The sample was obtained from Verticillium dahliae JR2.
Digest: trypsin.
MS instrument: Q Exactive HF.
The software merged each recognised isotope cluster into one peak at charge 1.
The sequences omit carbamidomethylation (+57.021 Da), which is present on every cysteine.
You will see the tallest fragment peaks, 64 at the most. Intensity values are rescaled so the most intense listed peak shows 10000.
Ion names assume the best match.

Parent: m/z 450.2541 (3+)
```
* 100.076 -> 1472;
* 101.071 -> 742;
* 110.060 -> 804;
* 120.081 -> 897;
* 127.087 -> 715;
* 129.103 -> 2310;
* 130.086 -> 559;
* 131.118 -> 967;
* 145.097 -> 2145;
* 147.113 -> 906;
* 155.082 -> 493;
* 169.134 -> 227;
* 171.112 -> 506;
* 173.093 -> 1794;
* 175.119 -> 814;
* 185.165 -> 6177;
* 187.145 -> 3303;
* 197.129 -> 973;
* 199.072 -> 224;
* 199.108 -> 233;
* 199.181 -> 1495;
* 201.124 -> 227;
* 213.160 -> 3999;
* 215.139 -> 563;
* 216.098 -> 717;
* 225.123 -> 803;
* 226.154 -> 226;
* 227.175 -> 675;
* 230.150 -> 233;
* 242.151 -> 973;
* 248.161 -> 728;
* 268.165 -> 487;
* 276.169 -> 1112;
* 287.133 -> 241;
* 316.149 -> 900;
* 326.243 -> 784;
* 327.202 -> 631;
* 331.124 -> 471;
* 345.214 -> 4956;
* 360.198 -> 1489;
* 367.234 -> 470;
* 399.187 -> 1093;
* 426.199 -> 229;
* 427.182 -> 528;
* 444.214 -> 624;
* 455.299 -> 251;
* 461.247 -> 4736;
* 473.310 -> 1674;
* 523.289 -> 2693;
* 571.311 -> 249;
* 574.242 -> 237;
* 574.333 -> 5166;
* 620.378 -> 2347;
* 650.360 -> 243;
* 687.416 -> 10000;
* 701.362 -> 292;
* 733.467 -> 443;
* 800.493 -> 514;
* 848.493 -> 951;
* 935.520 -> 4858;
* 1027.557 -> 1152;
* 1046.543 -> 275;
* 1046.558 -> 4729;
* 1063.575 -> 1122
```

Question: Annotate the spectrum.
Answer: imm(Q) at 101.071, imm(F) at 120.081, y1-H2O at 129.103, y1-NH3 at 130.086, a2 at 145.097, y1 at 147.113, b2-H2O at 155.082, b2 at 173.093, y2-H2O at 230.150, y2 at 248.161, b3-H2O at 268.165, int SDI at 316.149, y3-H2O at 327.202, int QSD at 331.124, y3 at 345.214, y6++ at 367.234, y4-H2O at 455.299, y4 at 473.310, y9-H2O++ at 523.289, y5 at 620.378, y6 at 733.467, y7 at 848.493, y8 at 935.520, y9-NH3 at 1046.558, y9 at 1063.575

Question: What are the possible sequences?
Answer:
- ATIQSDIFKPTK, confident

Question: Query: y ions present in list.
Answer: y1, y2, y3, y4, y5, y6, y7, y8 and y9.

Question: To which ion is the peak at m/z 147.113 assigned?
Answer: m/z 147.113, ion y1, the last residue (K), charge 1+.

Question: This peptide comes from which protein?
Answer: Isocitrate dehydrogenase [NAD] subunit 1, mitochondrial (BJF96_g6384, A0A2J8BZZ0), residues 31 to 42.

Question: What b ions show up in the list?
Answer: b2.